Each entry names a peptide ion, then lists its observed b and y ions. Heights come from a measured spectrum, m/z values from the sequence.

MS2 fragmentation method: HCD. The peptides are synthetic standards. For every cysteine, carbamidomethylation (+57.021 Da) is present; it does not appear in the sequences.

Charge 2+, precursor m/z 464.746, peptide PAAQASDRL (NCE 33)
760.395 | 100 (y7)
831.432 | 86 (y8)
169.097 | 64 (b2)
561.299 | 48 (y5)
689.358 | 40 (y6)
240.134 | 23 (b3)
288.203 | 20 (y2)
490.262 | 20 (y4)
368.193 | 8 (b4)
403.230 | 4 (y3)

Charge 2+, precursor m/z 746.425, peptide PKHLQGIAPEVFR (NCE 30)
633.851 | 100 (y11++)
1016.552 | 87 (y9)
888.494 | 58 (y8)
1129.636 | 55 (y10)
718.388 | 39 (y6)
226.155 | 35 (b2)
476.298 | 26 (b4)
647.351 | 23 (y5)
1266.695 | 19 (y11)
175.119 | 16 (y1)
363.214 | 16 (b3)
604.357 | 16 (b5)
697.899 | 16 (y12++)
845.499 | 13 (b8)
421.256 | 10 (y3)
774.462 | 10 (b7)
831.472 | 10 (y7)
322.187 | 6 (y2)
661.378 | 3 (b6)

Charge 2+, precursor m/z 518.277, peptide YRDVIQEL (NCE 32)
647.351 | 100 (b5)
775.410 | 87 (b6)
534.267 | 61 (b4)
904.452 | 46 (b7)
132.102 | 45 (y1)
435.199 | 17 (b3)
261.145 | 4 (y2)
320.172 | 3 (b2)
388.208 | 3 (b6++)
389.203 | 3 (y3)
452.730 | 3 (b7++)
267.637 | 2 (b4++)
324.179 | 2 (b5++)

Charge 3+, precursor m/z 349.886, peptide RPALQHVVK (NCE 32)
566.341 | 100 (b5)
325.198 | 86 (b3)
438.282 | 56 (b4)
352.204 | 42 (b6++)
147.113 | 36 (y1)
703.400 | 33 (b6)
246.181 | 20 (y2)
254.161 | 17 (b2)
345.250 | 16 (y3)
482.309 | 12 (y4)
241.658 | 7 (y4++)
401.738 | 7 (b7++)
283.674 | 4 (b5++)
610.367 | 4 (y5)

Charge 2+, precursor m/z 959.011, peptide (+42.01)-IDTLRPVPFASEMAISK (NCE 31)
234.145 | 100 (y2)
837.483 | 80 (b7)
1368.716 | 44 (b12)
576.824 | 41 (b10++)
347.229 | 37 (y3)
1570.793 | 35 (b14)
641.362 | 30 (b5)
823.950 | 26 (y15++)
418.266 | 25 (y4)
1152.641 | 23 (b10)
147.113 | 20 (y1)
1683.877 | 19 (b15)
1081.604 | 18 (b9)
549.307 | 16 (y5)
541.306 | 15 (b9++)
467.771 | 14 (b8++)
620.340 | 12 (b11++)
1080.539 | 12 (y10)
1499.756 | 12 (b13)
1276.661 | 11 (y12)
684.862 | 10 (b12++)
372.177 | 9 (b3)
1239.673 | 9 (b11)
750.382 | 8 (b13++)
785.900 | 7 (b14++)
485.261 | 6 (b4)
765.381 | 6 (y7)
1770.909 | 5 (b16)
678.349 | 4 (y6)
271.129 | 3 (b2)
836.418 | 3 (y8)
881.464 | 3 (y16++)
738.414 | 1 (b6)
773.427 | 1 (y14++)
885.958 | 1 (b16++)
1432.762 | 1 (y13)

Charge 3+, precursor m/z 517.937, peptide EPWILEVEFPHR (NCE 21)
513.772 | 100 (y8++)
663.354 | 32 (y10++)
570.314 | 27 (y9++)
457.230 | 24 (y7++)
409.231 | 17 (y3)
392.709 | 14 (y6++)
556.299 | 10 (y4)
685.342 | 9 (y5)
784.410 | 8 (y6)
278.653 | 6 (y4++)
343.174 | 4 (y5++)
205.119 | 3 (y3++)
768.393 | 3 (b6)
913.453 | 3 (y7)
996.504 | 3 (b8)
1026.537 | 3 (y8)
175.119 | 1 (y1)
312.178 | 1 (y2)
867.461 | 1 (b7)